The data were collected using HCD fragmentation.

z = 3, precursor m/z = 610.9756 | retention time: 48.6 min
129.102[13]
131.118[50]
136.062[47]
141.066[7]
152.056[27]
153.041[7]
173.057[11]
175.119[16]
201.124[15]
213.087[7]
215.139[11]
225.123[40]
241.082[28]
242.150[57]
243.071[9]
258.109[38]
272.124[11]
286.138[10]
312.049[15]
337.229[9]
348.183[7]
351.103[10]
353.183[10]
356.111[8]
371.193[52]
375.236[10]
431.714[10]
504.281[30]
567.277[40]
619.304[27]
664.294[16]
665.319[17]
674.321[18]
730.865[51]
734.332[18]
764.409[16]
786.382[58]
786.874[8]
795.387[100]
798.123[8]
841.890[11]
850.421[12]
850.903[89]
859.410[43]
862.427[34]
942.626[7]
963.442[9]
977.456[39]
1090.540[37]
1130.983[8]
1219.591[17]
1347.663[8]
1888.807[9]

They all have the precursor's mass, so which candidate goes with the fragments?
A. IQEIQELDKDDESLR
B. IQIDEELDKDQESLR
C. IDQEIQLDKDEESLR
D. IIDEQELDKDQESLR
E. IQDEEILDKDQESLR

IQEIQELDKDDESLR, candidate A. b and y ions matched to peaks: 16 for A, 6 for B, 4 for C, 4 for D and 6 for E.

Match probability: 99%
Fragment matches: 175.119 y1 | 375.236 y3 | 504.281 y4 | 619.304 y5 | 734.332 y6 | 862.427 y7 | 431.714 y7²⁺ | 977.456 y8 | 1090.540 y9 | 1219.591 y10 | 674.321 y11²⁺ | 730.865 y12²⁺ | 795.387 y13²⁺ | 859.410 y14²⁺ | 242.150 b2 | 371.193 b3 | 665.319 y11-H2O²⁺ | 786.382 y13-H2O²⁺ | 786.874 y13-NH3²⁺ | 850.903 y14-NH3²⁺ | 225.123 b2-NH3 | 353.183 b3-H2O | 201.124 internal SL | 258.109 internal QE